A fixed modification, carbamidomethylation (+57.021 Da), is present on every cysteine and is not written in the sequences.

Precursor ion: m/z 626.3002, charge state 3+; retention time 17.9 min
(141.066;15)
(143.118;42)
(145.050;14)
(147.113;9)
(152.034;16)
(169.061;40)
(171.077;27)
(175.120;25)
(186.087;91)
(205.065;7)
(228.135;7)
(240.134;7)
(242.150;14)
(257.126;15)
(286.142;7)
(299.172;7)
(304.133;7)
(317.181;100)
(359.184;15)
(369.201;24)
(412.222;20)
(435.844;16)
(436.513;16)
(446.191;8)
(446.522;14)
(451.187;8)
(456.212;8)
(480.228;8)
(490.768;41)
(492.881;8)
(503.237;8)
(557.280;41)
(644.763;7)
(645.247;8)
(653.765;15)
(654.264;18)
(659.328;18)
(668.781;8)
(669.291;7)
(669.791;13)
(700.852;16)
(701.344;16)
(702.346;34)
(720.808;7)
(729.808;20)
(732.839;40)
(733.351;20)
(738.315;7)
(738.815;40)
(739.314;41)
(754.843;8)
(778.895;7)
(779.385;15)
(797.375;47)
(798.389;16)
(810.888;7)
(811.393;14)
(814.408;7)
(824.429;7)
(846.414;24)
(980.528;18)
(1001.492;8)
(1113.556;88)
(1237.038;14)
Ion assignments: 147.113 is y1 +K | 317.181 is y3 +P(+15.99)G | 503.237 is y5 +GE | 702.346 is y8 +GAA | 1113.556 is y12 | 557.280 is y12(2+) | 659.328 is y14(2+) +GF | 732.839 is y15(2+) +M(+15.99) | 810.888 is y17(2+) +GV | 846.414 is y18(2+) +A | 186.087 is b2 +GQ | 257.126 is b3 +A | 299.172 is y3-H2O | 814.408 is y18-CH4SO(2+) | 169.061 is b2-NH3 | 228.135 is int. AGV | 304.133 is int. GVM(+15.99) | 412.222 is int. P(+15.99)GP(+15.99)K | 811.393 is y17(2+) isotope
Best hit: GQAGVM(+15.99)GFP(+15.99)GP(+15.99)KGAAGEP(+15.99)GK
P(correct): 0.40
Competing matches: other (prob. 0.60)
Precursor neutral mass: 1875.879 Da

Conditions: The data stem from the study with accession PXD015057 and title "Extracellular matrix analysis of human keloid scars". Taxonomy: Homo sapiens. Sample details: material: dermis (de-epithelialized skin); extract: 4 M guanidine hydrochloride (integral ECM fraction). Digestion of the proteins employed trypsin. Instrument = Q Exactive.